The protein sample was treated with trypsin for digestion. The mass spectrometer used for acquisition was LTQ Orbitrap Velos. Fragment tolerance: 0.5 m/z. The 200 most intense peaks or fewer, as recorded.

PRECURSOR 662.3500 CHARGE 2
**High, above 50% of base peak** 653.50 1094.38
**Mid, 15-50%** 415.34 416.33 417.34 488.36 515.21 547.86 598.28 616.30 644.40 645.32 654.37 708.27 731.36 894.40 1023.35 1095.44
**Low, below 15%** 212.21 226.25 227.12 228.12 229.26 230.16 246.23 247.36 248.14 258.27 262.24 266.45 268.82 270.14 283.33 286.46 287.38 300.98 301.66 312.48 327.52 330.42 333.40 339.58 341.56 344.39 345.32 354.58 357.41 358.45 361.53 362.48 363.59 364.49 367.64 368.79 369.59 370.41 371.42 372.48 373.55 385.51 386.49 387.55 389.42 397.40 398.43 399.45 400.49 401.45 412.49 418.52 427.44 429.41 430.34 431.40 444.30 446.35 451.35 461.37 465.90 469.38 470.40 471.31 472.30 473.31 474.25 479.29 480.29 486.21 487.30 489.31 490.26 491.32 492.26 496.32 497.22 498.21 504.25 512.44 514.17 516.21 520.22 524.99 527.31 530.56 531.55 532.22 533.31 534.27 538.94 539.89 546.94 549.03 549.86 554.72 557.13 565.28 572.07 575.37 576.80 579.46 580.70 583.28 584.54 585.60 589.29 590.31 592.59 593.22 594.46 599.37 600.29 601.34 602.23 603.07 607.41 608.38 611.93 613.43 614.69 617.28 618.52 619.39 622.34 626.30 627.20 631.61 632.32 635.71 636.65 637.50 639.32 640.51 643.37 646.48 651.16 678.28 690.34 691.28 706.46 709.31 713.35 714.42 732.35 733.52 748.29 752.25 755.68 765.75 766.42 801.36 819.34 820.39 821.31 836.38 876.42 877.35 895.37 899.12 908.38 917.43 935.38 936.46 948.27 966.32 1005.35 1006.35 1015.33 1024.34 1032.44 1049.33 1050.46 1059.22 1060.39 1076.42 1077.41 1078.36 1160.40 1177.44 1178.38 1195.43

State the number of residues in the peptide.
It contains 11 residues.

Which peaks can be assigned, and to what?
488.36 [y4] | 616.30 [y5 +K] | 731.36 [y6 +D] | 894.40 [y7 +Y] | 1023.35 [y8 +E] | 1094.38 [y9 +A] | 547.86 [y9^2] | 611.93 [y10^2 +K] | 230.16 [b2 +TK] | 430.34 [b4 +AE] | 593.22 [b5 +Y] | 708.27 [b6 +D] | 836.38 [b7 +K] | 935.38 [b8 +V] | 1177.44 [b10 +NQ] | 589.29 [b10^2] | 876.42 [y7-H2O] | 877.35 [y7-NH3] | 1077.41 [y9-NH3] | 917.43 [b8-H2O] | 1032.44 [b9-NH3] | 653.50 [prec-H2O^2] | 431.40 [b4+i] | 489.31 [y4+i] | 617.28 [y5+i] | 709.31 [b6+i] | 732.35 [y6+i] | 895.37 [y7+i] | 936.46 [b8+i] | 1024.34 [y8+i] | 1078.36 [y9-NH3+i] | 1095.44 [y9+i] | 1178.38 [b10+i]

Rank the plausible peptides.
TKAEYDKVNQK
Confidence: 0.99

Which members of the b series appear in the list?
b2, b4, b5, b6, b7, b8 and b10.

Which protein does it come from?
NFU1 iron-sulfur cluster scaffold homolog, mitochondrial (BEMITA_LOCUS9086, A0A9P0F5B8), residues 243 to 253.

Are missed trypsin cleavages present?
2; cleavage was missed after K2 and K7.